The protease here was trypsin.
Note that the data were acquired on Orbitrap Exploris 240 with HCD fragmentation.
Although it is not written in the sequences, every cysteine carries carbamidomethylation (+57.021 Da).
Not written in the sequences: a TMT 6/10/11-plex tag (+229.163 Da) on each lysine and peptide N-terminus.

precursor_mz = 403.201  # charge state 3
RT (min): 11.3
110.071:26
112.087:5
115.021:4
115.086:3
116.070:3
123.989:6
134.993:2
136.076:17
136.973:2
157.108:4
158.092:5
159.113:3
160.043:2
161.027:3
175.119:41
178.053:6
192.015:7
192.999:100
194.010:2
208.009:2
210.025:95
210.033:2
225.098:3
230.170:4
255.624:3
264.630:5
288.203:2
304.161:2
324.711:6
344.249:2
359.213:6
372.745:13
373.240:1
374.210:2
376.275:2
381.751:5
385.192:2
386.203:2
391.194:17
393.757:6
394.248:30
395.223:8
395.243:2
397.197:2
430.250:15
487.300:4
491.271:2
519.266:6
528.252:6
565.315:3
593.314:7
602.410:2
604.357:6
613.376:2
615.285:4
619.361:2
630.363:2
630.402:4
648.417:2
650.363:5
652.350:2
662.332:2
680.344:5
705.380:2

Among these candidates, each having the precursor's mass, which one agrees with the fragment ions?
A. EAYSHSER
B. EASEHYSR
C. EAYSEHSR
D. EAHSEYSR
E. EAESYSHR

Final answer: A, EAYSHSER. Number of matched b and y ions: 10 for A, 3 for B, 8 for C, 3 for D and 3 for E.

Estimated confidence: 99%
Matched peaks: immonium H at 110.071, immonium R-NH3 at 112.087, immonium Y at 136.076, y1-H2O at 157.108, y1-NH3 at 158.092, y1 at 175.119, cleaved tag at 230.170, y4-H2O 2+ at 255.624, y4 2+ at 264.630, y2 at 304.161, b1 at 359.213, y3 at 391.194, precursor-H2O 3+ at 397.197, b2 at 430.250, y4 at 528.252, a3 at 565.315, b3 at 593.314, y5 at 615.285, a4 at 652.350, b4-H2O at 662.332, b4 at 680.344